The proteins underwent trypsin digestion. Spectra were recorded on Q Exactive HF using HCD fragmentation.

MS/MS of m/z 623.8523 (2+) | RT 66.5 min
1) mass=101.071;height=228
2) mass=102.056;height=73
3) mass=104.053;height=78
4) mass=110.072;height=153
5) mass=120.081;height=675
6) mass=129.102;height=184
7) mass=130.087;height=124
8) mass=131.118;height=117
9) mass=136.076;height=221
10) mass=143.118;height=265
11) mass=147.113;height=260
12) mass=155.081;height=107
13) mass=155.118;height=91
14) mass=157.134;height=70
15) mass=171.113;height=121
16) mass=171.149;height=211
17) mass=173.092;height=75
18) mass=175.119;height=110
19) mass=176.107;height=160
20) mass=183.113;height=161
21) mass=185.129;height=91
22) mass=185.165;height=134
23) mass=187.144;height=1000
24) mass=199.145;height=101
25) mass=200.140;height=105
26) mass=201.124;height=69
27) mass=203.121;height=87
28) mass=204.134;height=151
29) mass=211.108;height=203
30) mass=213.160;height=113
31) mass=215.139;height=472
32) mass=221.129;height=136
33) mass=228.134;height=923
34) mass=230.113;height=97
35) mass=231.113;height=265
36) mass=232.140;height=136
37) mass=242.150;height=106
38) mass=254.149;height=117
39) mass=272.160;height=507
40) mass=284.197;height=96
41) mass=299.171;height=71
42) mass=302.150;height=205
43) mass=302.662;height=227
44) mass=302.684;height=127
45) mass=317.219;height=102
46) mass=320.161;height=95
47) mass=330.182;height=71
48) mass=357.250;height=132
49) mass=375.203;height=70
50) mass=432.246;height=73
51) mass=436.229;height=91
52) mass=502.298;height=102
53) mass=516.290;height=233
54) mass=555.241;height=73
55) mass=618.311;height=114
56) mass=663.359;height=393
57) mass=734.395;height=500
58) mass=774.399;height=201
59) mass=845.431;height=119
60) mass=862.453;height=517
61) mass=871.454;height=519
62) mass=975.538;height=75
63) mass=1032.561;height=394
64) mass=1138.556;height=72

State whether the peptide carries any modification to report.
No, there is none to report.

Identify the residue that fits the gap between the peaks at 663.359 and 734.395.
With a residue mass of 71.037, alanine (A) matches the gap of 71.036.

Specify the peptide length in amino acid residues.
12 residues.

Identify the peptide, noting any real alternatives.
TLGIQAFGQVGR
P(correct): 99%
Alternatives: nothing close

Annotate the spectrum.
immonium Q	101.071
immonium F	120.081
int(LG-CO)	143.118
int(LG)	171.113
y1	175.119
a2	187.144
int(QV-CO)	200.140
b2	215.139
int(QV)	228.134
y2	232.140
int(IQ)	242.150
b3-H2O	254.149
b3	272.160
int(LGI)	284.197
int(GIQ)	299.171
y5	516.290
y6	663.359
y7	734.395
y8-NH3	845.431
y8	862.453
y9	975.538
y10	1032.561

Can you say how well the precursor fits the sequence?
The calculated value is m/z 623.8488, and the resulting error is +5.7 ppm.